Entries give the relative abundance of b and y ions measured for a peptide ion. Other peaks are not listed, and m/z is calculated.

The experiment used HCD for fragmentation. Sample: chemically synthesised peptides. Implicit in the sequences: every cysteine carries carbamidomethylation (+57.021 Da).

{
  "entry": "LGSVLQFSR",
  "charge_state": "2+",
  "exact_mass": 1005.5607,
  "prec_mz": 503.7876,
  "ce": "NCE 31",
  "mz": [171.113, 175.119, 258.145, 262.151, 269.143, 325.685, 357.213, 375.219, 409.219, 447.246, 470.297, 537.278, 598.356, 650.362, 749.430, 836.462, 893.484],
  "intensity": [18, 5, 18, 7, 1, 5, 7, 1, 24, 1, 1, 52, 1, 100, 17, 30, 57],
  "assignment": ["b2+", "y1+", "b3+", "y2+", "y4++", "y5++", "b4+", "y6++", "y3+", "y8++", "b5+", "y4+", "b6+", "y5+", "y6+", "y7+", "y8+"]
}

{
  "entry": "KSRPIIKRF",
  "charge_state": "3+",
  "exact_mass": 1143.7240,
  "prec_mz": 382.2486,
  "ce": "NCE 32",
  "mz": [166.086, 282.187, 322.187, 338.729, 372.235, 387.255, 412.279, 450.282, 465.306, 508.822, 563.366, 582.372, 676.450, 695.456, 773.503],
  "intensity": [1, 1, 2, 1, 1, 5, 1, 10, 3, 100, 9, 1, 2, 3, 18],
  "assignment": ["y1+", "y4++", "y2+", "y5++", "b3+", "y6++", "b7++", "y3+", "y7++", "y8++", "y4+", "b5+", "y5+", "b6+", "y6+"]
}

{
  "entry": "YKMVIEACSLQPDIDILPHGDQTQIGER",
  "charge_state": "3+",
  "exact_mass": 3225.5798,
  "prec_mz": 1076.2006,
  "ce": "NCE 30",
  "mz": [175.119, 292.166, 361.183, 423.206, 474.267, 522.274, 570.773, 619.300, 635.359, 675.842, 703.373, 764.401, 789.897, 831.432, 835.438, 846.439, 882.421, 946.459, 952.479, 995.469, 1003.480, 1044.031, 1082.501, 1116.566, 1140.539, 1195.585, 1196.582, 1237.592, 1323.644, 1350.676, 1353.164, 1463.760, 1468.218, 1578.787, 1691.871, 1903.951],
  "intensity": [13, 20, 7, 18, 6, 14, 15, 30, 9, 6, 5, 6, 3, 21, 8, 4, 3, 9, 19, 4, 30, 3, 4, 3, 9, 7, 5, 100, 15, 17, 3, 8, 5, 5, 4, 13],
  "assignment": ["y1+", "b2+", "y3+", "b3+", "y4+", "b4+", "y10++", "y11++", "b5+", "y12++", "y6+", "b6+", "y14++", "y7+", "b7+", "y15++", "b15++", "y8+", "y17++", "b8+", "y9+", "b18++", "b9+", "y20++", "y10+", "b10+", "y21++", "y11+", "b11+", "y12+", "y24++", "y13+", "y26++", "y14+", "y15+", "y17+"]
}

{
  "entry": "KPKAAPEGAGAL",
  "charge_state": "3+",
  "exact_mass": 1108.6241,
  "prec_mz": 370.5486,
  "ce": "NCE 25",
  "mz": [132.102, 203.139, 226.155, 297.192, 361.713, 390.224, 425.743, 454.253, 489.772, 496.324, 593.377, 722.420, 907.500],
  "intensity": [70, 8, 4, 1, 4, 12, 27, 100, 41, 6, 2, 5, 25],
  "assignment": ["y1+", "y2+", "b2+", "b6++", "b7++", "b8++", "b9++", "b10++", "b11++", "b5+", "b6+", "b7+", "b10+"]
}

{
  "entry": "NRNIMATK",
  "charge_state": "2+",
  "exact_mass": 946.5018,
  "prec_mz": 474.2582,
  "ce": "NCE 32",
  "mz": [147.113, 248.160, 498.278, 629.319, 700.356, 801.404],
  "intensity": [100, 34, 31, 25, 54, 44],
  "assignment": ["y1+", "y2+", "b4+", "b5+", "b6+", "b7+"]
}

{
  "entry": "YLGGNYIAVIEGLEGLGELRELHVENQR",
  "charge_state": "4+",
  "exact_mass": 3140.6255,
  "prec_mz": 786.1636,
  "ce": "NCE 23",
  "mz": [175.119, 277.155, 334.176, 342.177, 391.699, 448.241, 505.241, 546.263, 590.813, 631.338, 645.331, 647.355, 650.345, 693.359, 711.876, 731.054, 740.387, 764.077, 787.756, 796.929, 825.440, 825.450, 889.961, 946.503, 951.493, 955.833, 975.014, 1039.535, 1096.077, 1145.611, 1181.130],
  "intensity": [3, 100, 3, 1, 2, 2, 4, 2, 1, 2, 3, 2, 4, 3, 1, 4, 7, 6, 10, 1, 10, 10, 5, 3, 5, 62, 12, 11, 13, 7, 6],
  "assignment": ["y1+", "b2+", "b3+", "y8+++", "y6++", "y7++", "b5+", "y4+", "y9++", "y16+++", "y5+", "y10++", "y17+++", "y18+++", "y11++", "y19+++", "y12++", "y20+++", "y21+++", "y13++", "y14++", "y22+++", "y15++", "y16++", "b9+", "y26+++", "y17++", "y18++", "y19++", "y20++", "y21++"]
}

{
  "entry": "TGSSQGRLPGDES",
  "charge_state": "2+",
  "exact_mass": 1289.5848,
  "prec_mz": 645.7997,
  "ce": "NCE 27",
  "mz": [106.050, 159.076, 235.092, 246.108, 333.140, 350.119, 394.206, 407.141, 442.733, 461.199, 479.733, 504.194, 518.221, 523.249, 528.757, 566.765, 593.278, 595.276, 617.278, 674.322, 773.379, 787.406, 830.400, 884.458, 941.480, 958.459, 1045.491, 1056.507, 1132.523, 1185.549, 1189.544],
  "intensity": [3, 15, 7, 13, 4, 2, 3, 1, 4, 8, 3, 100, 1, 6, 19, 9, 47, 4, 11, 17, 6, 92, 45, 2, 9, 16, 15, 17, 8, 2, 2],
  "assignment": ["y1+", "b2+", "y2+", "b3+", "b4+", "y3+", "b8++", "y4+", "b9++", "b5+", "y9++", "y5+", "b6+", "y10++", "b11++", "y11++", "b12++", "y12++", "y6+", "b7+", "y7+", "b8+", "y8+", "b9+", "b10+", "y9+", "y10+", "b11+", "y11+", "b12+", "y12+"]
}

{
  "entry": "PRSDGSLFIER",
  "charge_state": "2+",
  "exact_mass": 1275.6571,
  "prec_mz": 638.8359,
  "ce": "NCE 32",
  "mz": [175.119, 254.161, 304.162, 341.193, 357.182, 417.246, 430.717, 456.220, 564.314, 590.309, 600.274, 677.398, 713.358, 764.430, 821.452, 860.426, 936.479, 973.510, 1023.511, 1102.553],
  "intensity": [100, 33, 9, 3, 3, 3, 9, 72, 9, 18, 8, 6, 35, 6, 87, 56, 16, 23, 80, 51],
  "assignment": ["y1+", "b2+", "y2+", "b3+", "b7++", "y3+", "b8++", "b4+", "y4+", "y10++", "b6+", "y5+", "b7+", "y6+", "y7+", "b8+", "y8+", "b9+", "y9+", "b10+"]
}

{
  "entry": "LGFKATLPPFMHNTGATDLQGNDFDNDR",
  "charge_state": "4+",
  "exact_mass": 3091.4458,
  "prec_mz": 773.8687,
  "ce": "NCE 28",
  "mz": [171.113, 175.119, 290.146, 318.181, 366.226, 404.189, 414.753, 446.276, 517.313, 519.216, 540.721, 618.361, 666.284, 727.884, 731.445, 771.388, 778.408, 781.311, 806.919, 842.437, 892.961, 895.354, 950.475, 952.375, 973.452, 1007.017, 1071.046, 1080.434, 1099.557],
  "intensity": [8, 46, 11, 5, 3, 29, 4, 6, 11, 41, 5, 11, 54, 7, 73, 3, 8, 36, 10, 19, 8, 19, 73, 100, 3, 10, 3, 14, 4],
  "assignment": ["b2+", "y1+", "y2+", "b3+", "b7++", "y3+", "b8++", "b4+", "b5+", "y4+", "y9++", "b6+", "y5+", "b13++", "b7+", "b22+++", "b14++", "y6+", "b15++", "b16++", "b17++", "y7+", "b18++", "y8+", "b27+++", "b19++", "b20++", "y9+", "b21++"]
}

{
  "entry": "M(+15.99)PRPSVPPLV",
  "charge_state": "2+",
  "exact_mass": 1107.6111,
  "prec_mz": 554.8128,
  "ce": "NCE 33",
  "mz": [118.086, 231.170, 328.223, 342.679, 391.205, 425.276, 439.731, 585.281, 684.350, 991.539],
  "intensity": [6, 2, 11, 5, 22, 46, 7, 3, 100, 6],
  "assignment": ["y1+", "y2+", "y3+", "b6++", "b7++", "y4+", "b8++", "b5+", "b6+", "b9+"]
}

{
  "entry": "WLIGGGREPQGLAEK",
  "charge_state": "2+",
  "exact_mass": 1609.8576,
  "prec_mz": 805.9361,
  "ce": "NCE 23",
  "mz": [147.113, 276.155, 300.171, 347.193, 413.255, 517.298, 576.301, 599.812, 656.354, 712.896, 732.883, 742.409, 869.463, 1198.617, 1264.680, 1311.702, 1335.717],
  "intensity": [28, 23, 80, 55, 13, 14, 17, 28, 100, 16, 63, 52, 49, 47, 44, 24, 47],
  "assignment": ["y1+", "y2+", "b2+", "y3+", "b3+", "y5+", "b11++", "y12++", "y13++", "y14++", "b14++", "y7+", "b8+", "y12+", "b12+", "y13+", "b13+"]
}

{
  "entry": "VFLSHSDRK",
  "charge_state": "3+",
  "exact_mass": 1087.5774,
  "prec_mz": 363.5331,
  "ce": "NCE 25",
  "mz": [147.113, 303.214, 321.670, 365.186, 421.728, 495.262, 505.273, 729.364],
  "intensity": [63, 41, 19, 42, 72, 100, 21, 19],
  "assignment": ["y1+", "y2+", "y5++", "y6++", "y7++", "y8++", "y4+", "y6+"]
}

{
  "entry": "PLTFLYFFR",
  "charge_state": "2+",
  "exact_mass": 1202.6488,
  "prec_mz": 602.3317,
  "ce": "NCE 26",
  "mz": [175.119, 211.144, 312.192, 322.187, 459.260, 469.256, 497.263, 553.805, 572.344, 632.319, 735.408, 745.403, 882.476, 892.472, 993.519, 1106.603],
  "intensity": [5, 58, 30, 6, 13, 13, 2, 1, 10, 42, 4, 31, 1, 39, 100, 17],
  "assignment": ["y1+", "b2+", "b3+", "y2+", "b4+", "y3+", "y7++", "y8++", "b5+", "y4+", "b6+", "y5+", "b7+", "y6+", "y7+", "y8+"]
}